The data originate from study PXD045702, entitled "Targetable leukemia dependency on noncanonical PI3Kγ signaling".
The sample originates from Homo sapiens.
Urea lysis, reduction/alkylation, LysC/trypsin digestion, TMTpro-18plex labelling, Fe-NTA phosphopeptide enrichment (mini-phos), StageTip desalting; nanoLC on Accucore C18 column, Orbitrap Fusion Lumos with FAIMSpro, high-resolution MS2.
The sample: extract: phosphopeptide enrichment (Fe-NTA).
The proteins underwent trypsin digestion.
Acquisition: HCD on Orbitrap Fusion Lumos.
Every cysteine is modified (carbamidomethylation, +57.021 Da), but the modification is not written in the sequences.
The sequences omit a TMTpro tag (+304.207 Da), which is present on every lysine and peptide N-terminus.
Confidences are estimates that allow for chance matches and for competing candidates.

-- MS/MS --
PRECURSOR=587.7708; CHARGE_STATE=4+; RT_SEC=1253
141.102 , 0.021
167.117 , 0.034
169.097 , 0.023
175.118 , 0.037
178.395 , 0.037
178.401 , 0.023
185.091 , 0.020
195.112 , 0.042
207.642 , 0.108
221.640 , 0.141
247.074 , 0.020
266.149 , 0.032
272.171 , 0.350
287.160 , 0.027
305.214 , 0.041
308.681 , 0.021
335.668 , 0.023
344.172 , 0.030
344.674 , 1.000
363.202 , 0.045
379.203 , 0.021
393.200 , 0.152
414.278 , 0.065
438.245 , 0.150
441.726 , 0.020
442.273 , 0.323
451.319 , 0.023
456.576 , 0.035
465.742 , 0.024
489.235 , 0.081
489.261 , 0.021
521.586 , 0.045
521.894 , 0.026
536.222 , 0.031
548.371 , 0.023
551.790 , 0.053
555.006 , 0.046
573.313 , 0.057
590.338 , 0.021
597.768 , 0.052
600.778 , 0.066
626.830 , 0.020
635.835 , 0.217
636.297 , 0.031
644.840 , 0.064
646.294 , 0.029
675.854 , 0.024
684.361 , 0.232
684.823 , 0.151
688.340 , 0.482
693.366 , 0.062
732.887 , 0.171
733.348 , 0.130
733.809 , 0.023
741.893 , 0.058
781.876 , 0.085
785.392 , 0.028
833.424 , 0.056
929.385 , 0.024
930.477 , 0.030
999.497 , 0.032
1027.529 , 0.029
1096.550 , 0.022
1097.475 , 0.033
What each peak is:
m/z 344.67: b3++
m/z 688.34: b3+
m/z 272.17: y2+
m/z 442.27: b1+
m/z 393.20: b4++
m/z 684.82: y12-H3PO4++
m/z 438.25: y4-H3PO4+
m/z 221.64: b1++
m/z 733.35: y13-H3PO4++
m/z 781.88: y14-H3PO4++
m/z 600.78: y10-H3PO4++
m/z 414.28: a1+
m/z 573.31: b2+
m/z 363.20: PPPA internal
m/z 195.11: PP internal
m/z 305.21: cleaved tag
m/z 175.12: y1+
m/z 167.12: PP-CO internal
m/z 266.15: PPA internal
m/z 636.30: y11-H3PO4++
m/z 536.22: y4+
m/z 785.39: b4+
m/z 287.16: b2++
m/z 521.89: y13+++
m/z 335.67: b3-H2O++
m/z 733.81: y12++
m/z 169.10: PA internal
m/z 141.10: PA-CO internal
m/z 441.73: b5++
m/z 247.07: MD internal
Proposed peptides:
1) HMDPPPAPVQDRS(ph)PS(ph)PR (0.99)
Formula: C88[13C]7H153N27[15N]2O34P2S; Explained intensity: 67%; Protein match: Microtubule-associated protein 1B (MAP1B, P46821); Protein positions: 2197-2213; Protein's organism: Homo sapiens; Measured neutral mass: 2347.054 Da; Order taken from the database: P6-S13, P14-S15